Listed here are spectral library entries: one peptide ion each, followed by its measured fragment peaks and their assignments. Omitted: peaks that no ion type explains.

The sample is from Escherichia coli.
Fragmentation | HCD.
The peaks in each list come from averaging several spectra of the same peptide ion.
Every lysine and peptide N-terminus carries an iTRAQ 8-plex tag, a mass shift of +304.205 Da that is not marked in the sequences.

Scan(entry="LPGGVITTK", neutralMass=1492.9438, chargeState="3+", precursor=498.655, productMz=np.array([212.1044, 305.2115, 311.1729, 390.3014, 418.2965, 451.3185, 552.3670, 629.3940, 653.4186, 700.4684, 728.4629, 766.4935]), y=np.array([19, 25, 7, 10, 100, 52, 23, 36, 25, 9, 29, 9]), ann=["int. PGG", "tag ion", "int. PGGV", "a(1)", "b(1)", "y(1)", "y(2)", "b(4)", "y(3)", "a(5)", "b(5)", "y(4)"])
Assignment confidence: 0.99

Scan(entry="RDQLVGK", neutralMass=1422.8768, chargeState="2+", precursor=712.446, productMz=np.array([305.2109, 409.2452, 451.3170, 461.3123, 508.3399, 559.3126, 576.3403, 607.4089, 687.3729, 703.4387, 703.9335, 789.4863, 800.4566, 817.4821, 848.5511, 888.5591, 899.5256, 916.5546, 973.5748]), y=np.array([47, 19, 73, 43, 57, 52, 76, 18, 36, 25, 100, 21, 35, 21, 17, 30, 28, 28, 36]), ann=["tag ion", "b(4)++", "y(1)", "b(1)", "y(2)", "b(2)-NH3", "b(2)", "y(3)", "b(3)-NH3", "precursor-H2O++", "precursor-NH3++", "a(4)", "b(4)-NH3", "b(4)", "y(5)", "a(5)", "b(5)-NH3", "b(5)", "b(6)"])
Assignment confidence: 0.99